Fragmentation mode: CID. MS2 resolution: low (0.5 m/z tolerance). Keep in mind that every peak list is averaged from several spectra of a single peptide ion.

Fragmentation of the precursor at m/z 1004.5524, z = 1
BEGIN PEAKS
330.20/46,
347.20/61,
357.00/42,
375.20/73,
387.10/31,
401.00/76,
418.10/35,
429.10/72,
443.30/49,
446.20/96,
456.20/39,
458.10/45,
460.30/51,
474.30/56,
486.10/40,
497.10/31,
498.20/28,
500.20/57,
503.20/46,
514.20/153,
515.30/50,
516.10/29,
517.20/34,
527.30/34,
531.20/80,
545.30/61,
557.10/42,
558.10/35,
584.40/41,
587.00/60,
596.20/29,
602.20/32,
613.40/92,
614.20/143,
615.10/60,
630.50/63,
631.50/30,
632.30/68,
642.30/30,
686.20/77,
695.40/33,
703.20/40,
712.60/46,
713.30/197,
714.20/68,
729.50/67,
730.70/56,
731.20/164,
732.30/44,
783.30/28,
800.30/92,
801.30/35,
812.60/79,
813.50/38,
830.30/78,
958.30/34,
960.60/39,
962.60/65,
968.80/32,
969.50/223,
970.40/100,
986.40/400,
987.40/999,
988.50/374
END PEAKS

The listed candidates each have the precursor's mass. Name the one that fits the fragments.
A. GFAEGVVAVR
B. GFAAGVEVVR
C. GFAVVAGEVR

Best fit: C
b and y ions matched in the spectrum: 4 for A, 7 for B and 11 for C.

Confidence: 99%
Assigned peaks: 446.20 a5, 514.20 y5-NH3, 515.30 y5-NH3 13C, 531.20 y5, 713.30 b8-H2O, 714.20 b8-H2O 13C, 731.20 b8, 732.30 b8 13C, 800.30 y8, 801.30 y8 13C, 986.40 p-H2O, 987.40 p-NH3